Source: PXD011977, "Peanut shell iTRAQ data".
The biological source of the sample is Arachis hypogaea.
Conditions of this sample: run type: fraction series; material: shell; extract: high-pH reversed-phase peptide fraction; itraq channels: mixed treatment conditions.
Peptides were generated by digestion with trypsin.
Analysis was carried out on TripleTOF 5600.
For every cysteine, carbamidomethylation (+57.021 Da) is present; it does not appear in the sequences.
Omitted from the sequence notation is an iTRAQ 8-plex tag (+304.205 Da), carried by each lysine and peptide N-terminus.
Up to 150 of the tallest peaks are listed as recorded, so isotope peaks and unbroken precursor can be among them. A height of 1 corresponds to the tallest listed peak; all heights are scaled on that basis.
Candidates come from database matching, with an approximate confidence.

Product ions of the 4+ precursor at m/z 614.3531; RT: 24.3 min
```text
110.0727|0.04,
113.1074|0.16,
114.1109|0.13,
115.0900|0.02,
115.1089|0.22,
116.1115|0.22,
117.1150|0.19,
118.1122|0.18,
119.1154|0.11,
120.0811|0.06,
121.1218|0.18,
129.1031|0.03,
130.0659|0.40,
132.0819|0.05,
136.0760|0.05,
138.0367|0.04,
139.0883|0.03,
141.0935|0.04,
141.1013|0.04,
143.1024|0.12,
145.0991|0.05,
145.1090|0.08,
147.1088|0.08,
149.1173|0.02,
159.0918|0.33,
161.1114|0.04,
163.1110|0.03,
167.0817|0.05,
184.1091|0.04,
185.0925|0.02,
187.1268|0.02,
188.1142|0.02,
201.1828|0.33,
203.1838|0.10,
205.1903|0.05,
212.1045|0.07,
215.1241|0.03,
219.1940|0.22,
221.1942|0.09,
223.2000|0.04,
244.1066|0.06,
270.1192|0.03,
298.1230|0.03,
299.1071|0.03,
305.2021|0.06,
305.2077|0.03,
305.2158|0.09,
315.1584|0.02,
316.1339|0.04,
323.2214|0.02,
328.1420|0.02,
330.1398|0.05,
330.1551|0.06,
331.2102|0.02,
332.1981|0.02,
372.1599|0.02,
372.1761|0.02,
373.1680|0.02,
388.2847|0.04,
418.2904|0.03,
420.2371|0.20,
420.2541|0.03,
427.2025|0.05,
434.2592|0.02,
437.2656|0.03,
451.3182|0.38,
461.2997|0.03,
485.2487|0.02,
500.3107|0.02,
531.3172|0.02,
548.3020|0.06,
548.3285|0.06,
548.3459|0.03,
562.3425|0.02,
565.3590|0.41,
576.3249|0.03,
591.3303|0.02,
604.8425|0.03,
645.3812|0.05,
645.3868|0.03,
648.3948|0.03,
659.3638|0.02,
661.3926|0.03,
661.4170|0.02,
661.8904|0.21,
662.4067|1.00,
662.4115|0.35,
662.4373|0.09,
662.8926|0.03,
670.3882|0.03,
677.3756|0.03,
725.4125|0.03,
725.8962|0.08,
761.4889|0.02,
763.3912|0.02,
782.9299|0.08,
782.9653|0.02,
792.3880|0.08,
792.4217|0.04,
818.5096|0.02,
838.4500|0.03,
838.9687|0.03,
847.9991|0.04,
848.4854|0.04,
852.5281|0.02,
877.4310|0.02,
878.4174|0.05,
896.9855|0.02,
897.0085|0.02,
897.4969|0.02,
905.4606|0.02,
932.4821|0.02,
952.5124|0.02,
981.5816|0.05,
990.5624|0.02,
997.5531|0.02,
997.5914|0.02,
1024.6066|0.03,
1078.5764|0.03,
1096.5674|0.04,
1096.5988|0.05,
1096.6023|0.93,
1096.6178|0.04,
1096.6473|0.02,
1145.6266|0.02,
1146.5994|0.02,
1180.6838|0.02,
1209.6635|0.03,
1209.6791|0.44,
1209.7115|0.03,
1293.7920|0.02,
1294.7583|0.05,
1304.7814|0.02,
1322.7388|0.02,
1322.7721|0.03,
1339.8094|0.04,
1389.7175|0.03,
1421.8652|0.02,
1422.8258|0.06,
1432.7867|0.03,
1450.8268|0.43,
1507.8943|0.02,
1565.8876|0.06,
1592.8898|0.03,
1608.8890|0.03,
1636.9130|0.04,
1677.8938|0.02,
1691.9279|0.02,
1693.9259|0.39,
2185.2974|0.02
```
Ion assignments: 1096.6023 = b4, 1209.6791 = b5, 1450.8268 = b7, 565.3590 = y2, 1693.9259 = b9, 451.3182 = y1, 662.4115 = y3, 159.0918 = W immonium, 115.1089 = tag reporter, 116.1115 = tag reporter, 661.8904 = b6²⁺, 420.2371 = b1, 117.1150 = tag reporter, 121.1218 = tag reporter, 118.1122 = tag reporter, 113.1074 = tag reporter, 114.1109 = tag reporter, 119.1154 = tag reporter, 548.3285 = y2-NH3, 244.1066 = internal-WG, 981.5816 = b3, 1636.9130 = b8, 1322.7721 = b6, 677.3756 = internal-KED, 838.9687 = b9-NH3²⁺, 645.3868 = y3-NH3, 838.4500 = b9-H2O²⁺, 852.5281 = b2, 818.5096 = y5, 761.4889 = y4, 659.3638 = internal-KED-H2O, 485.2487 = internal-LQWG, 897.0085 = b10²⁺, 1304.7814 = b6-H2O
Likeliest peptide: DKEDILQWGVPNK
Reliability: 0.99
Molecular formula: C90[13C]21H180N27[15N]3O31 | Calculated monoisotopic mass: 2453.4046 Da | Error: -8.7 ppm | Intensity explained: 50% | Measured neutral mass: 2453.383 Da | Order not shown by the fragments: none